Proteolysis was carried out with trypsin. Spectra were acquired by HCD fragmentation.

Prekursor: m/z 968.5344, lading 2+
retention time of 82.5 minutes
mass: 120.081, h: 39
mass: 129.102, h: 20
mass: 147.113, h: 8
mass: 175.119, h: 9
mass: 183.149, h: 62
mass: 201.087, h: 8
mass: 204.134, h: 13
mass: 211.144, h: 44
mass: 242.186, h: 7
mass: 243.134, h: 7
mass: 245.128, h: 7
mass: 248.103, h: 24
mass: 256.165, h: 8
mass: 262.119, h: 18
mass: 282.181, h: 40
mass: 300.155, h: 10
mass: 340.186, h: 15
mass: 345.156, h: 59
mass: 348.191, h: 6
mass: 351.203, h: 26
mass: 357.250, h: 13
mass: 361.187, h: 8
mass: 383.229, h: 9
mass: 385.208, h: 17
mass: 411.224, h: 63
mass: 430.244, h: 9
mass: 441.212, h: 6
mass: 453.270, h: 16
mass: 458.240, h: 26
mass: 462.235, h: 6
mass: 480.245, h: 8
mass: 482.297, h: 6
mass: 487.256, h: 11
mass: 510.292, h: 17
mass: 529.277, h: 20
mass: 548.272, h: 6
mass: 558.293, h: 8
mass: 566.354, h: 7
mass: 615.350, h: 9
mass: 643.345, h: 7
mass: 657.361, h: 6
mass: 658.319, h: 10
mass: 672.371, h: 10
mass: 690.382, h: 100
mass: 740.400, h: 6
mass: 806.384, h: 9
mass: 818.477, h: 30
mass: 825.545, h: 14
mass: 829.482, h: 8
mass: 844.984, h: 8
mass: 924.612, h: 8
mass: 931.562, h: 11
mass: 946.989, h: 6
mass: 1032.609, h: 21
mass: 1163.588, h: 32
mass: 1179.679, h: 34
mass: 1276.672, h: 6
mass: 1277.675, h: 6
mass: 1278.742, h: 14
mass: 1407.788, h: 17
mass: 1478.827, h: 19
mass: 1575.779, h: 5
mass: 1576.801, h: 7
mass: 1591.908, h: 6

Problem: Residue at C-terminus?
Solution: That is lysine (K).

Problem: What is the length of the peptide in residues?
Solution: Residue count: 17.

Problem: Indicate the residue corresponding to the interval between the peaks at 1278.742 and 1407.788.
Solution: Difference 129.046, in line with glutamate (E) (residue mass 129.043).

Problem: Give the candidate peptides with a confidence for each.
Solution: {"(+43.01)-GFPIAEVFTLKPLEFGK": 0.99}

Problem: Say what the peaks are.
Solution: 147.113: y1 | 204.134: y2 | 351.203: y3 | 480.245: y4 | 690.382: y6 | 818.477: y7 | 931.562: y8 | 1032.609: y9 | 1179.679: y10 | 1278.742: y11 | 1407.788: y12 | 1478.827: y13 | 1591.908: y14 | 844.984: y15 2+ | 248.103: b2 | 345.156: b3 | 458.240: b4 | 529.277: b5 | 658.319: b6 | 672.371: b12 2+ | 129.102: y1-H2O | 462.235: y4-H2O | 430.244: a4 | 183.149: internal PI-CO | 201.087: internal AE | 211.144: internal PI | 242.186: internal LK | 243.134: internal LE | 245.128: internal FP | 282.181: internal PIA | 300.155: internal AEV | 340.186: internal PLE | 348.191: internal VFT | 411.224: internal PIAE | 487.256: internal PLEF | 510.292: internal PIAEV | 657.361: internal PIAEVF | 120.081: imm. F

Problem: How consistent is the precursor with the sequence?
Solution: A theoretical m/z of 968.5326 puts the error at +1.9 ppm.

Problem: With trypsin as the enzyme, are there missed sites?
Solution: The peptide contains none.

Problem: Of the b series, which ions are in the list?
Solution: b2, b3, b4, b5, b6 and b12.